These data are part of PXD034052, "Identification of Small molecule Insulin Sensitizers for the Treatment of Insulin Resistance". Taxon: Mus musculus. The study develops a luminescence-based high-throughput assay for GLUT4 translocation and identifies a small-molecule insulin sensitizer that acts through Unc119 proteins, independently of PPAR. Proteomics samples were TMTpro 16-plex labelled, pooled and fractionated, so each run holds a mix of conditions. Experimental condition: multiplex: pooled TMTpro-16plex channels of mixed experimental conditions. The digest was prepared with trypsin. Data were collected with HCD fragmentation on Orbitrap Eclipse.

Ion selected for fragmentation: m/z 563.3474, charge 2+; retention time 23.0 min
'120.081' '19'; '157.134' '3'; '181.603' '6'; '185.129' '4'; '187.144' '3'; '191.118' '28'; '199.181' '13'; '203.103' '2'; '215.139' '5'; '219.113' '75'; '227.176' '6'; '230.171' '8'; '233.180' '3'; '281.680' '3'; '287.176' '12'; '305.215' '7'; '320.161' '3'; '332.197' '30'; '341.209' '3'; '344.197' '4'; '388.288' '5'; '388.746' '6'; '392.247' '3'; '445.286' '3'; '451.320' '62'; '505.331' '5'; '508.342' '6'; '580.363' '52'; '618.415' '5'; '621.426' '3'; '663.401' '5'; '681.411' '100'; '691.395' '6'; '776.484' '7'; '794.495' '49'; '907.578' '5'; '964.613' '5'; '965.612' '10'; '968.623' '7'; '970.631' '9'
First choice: FAILTEK(tmtpro)
Match probability: 0.99
Modified residues: a TMTpro tag on K7
Calculated mass: 1124.6766 Da
Error: +3.2 ppm
Backbone bonds with an ion: 5 of 6
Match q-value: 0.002
Species: Mus musculus
Residues the ladder does not order: F1-A2
Peaks accounted for: y1 451.320; y2 580.363; y3 681.411; y4 794.495; y5 907.578; b2 219.113; b3 332.197; y3-H2O 663.401; y4-H2O 776.484; y4-H2O++ 388.746; a2 191.118; internal AI-CO 157.134; internal AI 185.129; internal LT-CO 187.144; internal IL-CO 199.181; internal LT 215.139; internal IL 227.176; F immonium 120.081; intact tag 305.215